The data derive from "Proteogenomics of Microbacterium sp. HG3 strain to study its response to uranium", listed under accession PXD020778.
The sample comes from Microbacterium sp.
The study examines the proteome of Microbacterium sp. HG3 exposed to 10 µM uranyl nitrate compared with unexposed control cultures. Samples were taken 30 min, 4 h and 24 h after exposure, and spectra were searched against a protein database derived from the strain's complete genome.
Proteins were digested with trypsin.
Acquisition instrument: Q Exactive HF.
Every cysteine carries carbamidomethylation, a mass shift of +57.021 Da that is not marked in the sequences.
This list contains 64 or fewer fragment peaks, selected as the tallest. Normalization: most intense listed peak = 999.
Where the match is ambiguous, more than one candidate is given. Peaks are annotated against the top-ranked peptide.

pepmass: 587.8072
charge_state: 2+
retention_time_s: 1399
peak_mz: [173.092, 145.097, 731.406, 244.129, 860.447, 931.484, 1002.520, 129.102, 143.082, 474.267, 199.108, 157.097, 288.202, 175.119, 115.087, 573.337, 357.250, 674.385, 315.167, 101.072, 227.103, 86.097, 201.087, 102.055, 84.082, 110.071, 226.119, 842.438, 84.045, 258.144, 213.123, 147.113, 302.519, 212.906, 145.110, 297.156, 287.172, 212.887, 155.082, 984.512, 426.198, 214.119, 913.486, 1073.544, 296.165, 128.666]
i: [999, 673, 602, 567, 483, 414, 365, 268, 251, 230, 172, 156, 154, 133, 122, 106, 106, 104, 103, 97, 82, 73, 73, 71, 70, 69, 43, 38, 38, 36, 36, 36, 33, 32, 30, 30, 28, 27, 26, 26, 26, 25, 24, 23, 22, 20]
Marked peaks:
y1 +R	175.119
y2 +L	288.202
y4 +GE	474.267
y5 +V	573.337
y6 +T	674.385
y7 +G	731.406
y8 +E	860.447
y9 +A	931.484
y10 +A	1002.520
b2 +TA	173.092
b3 +A	244.129
b4 +A	315.167
y8-H2O	842.438
y10-H2O	984.512
b2-H2O	155.082
b3-H2O	226.119
b4-H2O	297.156
b5-H2O	426.198
a2	145.097
a4	287.172
internal AA-CO	115.087
internal VG-CO	129.102
internal AA	143.082
internal VG	157.097
internal AE	201.087
internal AAA	214.119
internal GTV	258.144
imm(E-H2O)	84.045
imm(L/I)	86.097
imm(E)	102.055
Call: TAAAEGTVGELR, near certain, 99%
Chemical formula: C48H83N15O19
Calculated monoisotopic mass: 1173.5990 Da
Error: +0.7 ppm
Explained intensity: 88%
Bond coverage: 9 of 11
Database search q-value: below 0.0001
Order taken from the database: T1-A2, G9-E10